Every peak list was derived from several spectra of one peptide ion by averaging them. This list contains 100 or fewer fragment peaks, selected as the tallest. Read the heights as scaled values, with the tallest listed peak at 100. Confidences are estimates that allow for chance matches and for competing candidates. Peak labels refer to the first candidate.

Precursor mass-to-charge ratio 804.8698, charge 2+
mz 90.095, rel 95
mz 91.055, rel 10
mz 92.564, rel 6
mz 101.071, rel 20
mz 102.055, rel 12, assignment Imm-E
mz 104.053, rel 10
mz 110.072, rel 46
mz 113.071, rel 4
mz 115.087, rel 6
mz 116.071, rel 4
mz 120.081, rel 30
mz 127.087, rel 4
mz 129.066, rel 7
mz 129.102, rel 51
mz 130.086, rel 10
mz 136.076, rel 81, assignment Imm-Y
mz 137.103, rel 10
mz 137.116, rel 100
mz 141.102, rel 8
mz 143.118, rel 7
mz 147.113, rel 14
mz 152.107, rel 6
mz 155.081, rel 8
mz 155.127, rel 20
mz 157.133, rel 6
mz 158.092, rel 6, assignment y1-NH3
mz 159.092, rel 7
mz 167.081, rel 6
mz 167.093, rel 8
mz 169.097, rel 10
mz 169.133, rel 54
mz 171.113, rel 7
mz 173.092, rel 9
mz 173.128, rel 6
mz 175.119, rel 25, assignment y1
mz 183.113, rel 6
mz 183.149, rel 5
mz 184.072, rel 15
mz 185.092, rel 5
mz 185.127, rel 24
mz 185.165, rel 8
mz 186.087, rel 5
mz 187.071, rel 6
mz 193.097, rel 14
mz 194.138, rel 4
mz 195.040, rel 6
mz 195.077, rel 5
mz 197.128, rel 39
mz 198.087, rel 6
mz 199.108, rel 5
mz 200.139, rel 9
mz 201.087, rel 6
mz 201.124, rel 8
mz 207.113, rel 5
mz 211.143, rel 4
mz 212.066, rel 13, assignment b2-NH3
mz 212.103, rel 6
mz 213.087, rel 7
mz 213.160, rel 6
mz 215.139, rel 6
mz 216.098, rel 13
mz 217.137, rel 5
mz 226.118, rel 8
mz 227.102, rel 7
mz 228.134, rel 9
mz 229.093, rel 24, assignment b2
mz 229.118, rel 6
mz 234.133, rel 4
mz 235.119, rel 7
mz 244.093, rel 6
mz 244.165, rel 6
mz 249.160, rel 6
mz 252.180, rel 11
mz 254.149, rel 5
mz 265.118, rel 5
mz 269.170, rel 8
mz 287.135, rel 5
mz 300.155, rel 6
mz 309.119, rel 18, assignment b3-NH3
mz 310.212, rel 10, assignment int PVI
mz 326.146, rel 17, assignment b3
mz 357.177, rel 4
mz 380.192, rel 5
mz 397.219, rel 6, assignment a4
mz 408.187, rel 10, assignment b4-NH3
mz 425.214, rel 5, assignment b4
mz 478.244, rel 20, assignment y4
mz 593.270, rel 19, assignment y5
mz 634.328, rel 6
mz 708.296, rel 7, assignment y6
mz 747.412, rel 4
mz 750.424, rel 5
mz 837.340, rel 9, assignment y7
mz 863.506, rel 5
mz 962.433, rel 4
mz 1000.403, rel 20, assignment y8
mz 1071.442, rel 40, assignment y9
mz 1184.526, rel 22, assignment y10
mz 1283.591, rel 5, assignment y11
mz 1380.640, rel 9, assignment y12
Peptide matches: {"NNPVIAYEDDCVTR": 0.99}
Elemental formula: C67H105N19O25S
Share of listed intensity explained: 29%
Backbone bonds with an ion: 10 of 13
Protein: Ethanolamine ammonia-lyase large subunit (eutB, P0AEJ6)
Order taken from the database: C11-T13

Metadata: Sampled organism(s): Escherichia coli. MS2 fragmentation method: HCD.